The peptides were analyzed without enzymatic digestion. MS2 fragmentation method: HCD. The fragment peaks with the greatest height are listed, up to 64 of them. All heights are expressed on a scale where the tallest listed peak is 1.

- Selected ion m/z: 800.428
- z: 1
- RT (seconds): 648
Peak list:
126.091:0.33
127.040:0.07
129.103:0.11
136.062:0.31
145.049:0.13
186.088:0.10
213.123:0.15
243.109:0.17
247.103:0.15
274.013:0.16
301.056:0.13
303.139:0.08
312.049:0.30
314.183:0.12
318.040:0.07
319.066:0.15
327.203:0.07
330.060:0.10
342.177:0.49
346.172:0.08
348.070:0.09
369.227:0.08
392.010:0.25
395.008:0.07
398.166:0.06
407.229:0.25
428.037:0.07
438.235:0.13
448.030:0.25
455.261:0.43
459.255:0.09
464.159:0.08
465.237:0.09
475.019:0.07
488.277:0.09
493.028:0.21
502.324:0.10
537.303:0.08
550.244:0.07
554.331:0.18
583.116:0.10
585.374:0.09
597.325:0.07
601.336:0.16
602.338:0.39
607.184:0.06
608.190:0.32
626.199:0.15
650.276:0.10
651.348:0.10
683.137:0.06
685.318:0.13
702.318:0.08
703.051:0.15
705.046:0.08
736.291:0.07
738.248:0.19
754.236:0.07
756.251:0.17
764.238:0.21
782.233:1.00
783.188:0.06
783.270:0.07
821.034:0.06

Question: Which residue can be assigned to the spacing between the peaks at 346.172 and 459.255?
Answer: Taking the difference yields 113.083, in agreement with leucine or isoleucine (L/I), residue mass 113.084.

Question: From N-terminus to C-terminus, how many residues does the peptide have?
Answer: A total of 8 residues.

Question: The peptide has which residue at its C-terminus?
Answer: Asparagine, N.

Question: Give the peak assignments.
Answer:
  247.10 y(2)
  346.17 y(3)
  459.26 y(4)
  186.09 b(2)
  243.11 b(3)
  342.18 b(4)
  455.26 b(5)
  554.33 b(6)
  438.24 b(5)-NH3
  537.30 b(6)-NH3
  651.35 b(7)-NH3
  314.18 a(4)
  327.20 internal IVN

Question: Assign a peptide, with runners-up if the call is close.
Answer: NAGVIVNN
Confidence: 0.99
Alternative assignments: none close

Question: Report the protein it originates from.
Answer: Large ribosomal subunit protein uL14 (RPL23, P62829), residues 101 to 108.

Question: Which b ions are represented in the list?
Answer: b2, b3, b4, b5 and b6.

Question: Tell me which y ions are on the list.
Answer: y2, y3 and y4.